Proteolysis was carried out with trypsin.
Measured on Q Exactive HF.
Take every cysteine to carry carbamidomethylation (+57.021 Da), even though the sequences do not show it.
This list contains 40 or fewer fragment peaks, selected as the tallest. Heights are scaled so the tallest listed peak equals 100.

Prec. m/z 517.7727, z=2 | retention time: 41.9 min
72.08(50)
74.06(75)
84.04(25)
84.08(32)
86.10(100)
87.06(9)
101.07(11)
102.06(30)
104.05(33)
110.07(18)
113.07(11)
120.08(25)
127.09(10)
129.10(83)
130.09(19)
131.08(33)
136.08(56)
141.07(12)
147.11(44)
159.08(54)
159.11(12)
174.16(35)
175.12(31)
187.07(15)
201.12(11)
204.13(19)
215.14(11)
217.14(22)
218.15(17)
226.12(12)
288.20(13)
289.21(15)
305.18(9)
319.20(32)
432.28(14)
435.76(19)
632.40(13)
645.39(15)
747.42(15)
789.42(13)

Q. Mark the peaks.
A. y1 +K 147.11, y2 +A 218.15, y3 +T 319.20, y4 +L 432.28, y6 +SL 632.40, y7 +D 747.42, b2 +TG 159.08, y1-18 129.10, y1-17 130.09, y2-17 201.12, b2-18 141.07, a1 74.06, a2 131.08, int GE 187.07, int LT 215.14, imm E-18 84.04, imm K-17 84.08, imm L/I 86.10, imm E 102.06

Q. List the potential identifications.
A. TGEDSLLTAK (prob. 99%)

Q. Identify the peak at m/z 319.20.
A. m/z 319.20 corresponds to y3, i.e. the last 3 residues (TAK), charge 1+.